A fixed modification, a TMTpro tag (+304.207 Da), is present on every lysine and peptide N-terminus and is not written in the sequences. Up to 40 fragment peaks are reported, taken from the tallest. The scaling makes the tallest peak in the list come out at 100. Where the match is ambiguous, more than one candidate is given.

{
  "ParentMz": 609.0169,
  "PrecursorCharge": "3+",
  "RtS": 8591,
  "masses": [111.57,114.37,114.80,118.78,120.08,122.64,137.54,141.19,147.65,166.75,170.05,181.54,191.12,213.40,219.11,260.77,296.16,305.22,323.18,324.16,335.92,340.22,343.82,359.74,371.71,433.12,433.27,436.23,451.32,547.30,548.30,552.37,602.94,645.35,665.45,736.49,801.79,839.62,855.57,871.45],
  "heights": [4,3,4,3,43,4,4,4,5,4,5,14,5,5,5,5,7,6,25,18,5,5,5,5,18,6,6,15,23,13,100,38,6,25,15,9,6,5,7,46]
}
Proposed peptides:
- GADPPEFAALTK [99%]
Modifications: only the fixed ones
Formula: C71[13C]14H135N15[15N]4O24
Theoretical neutral mass: 1824.0278 Da
Precursor mass error: +0.6 ppm
Matched intensity: 65%
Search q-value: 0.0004
Source protein: Liprin-alpha-2 (Ppfia2, Q8BSS9)
Residues whose order the peaks leave open: G1-A2, P5-E6, F7-A8
Identified fragments:
120.08: immonium F
191.12: internal FA-CO
219.11: internal FA
305.22: whole tag
324.16: internal PPE
359.74: y4-H2O++
433.27: b2
451.32: y1
548.30: b3
552.37: y2
645.35: b4
665.45: y3
736.49: y4
871.45: b6

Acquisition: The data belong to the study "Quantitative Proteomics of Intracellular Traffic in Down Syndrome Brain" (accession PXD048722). Sample source (organism): Mus musculus. Cortex synaptic (Triton-insoluble) fraction; urea/thiourea extraction, barocycler trypsin digestion, TMTpro 16plex labelling, high-pH reversed-phase fractionation with concatenation; nanoLC C18 on Orbitrap Eclipse with FAIMS (CV -45/-60/-75), HCD MS2. Sample details: strain: Ts65Dn x B6C3F1 offspring; material: cerebral cortex synaptic fraction; extract: Triton-insoluble synaptic fraction. Peptides were produced with trypsin as the protease.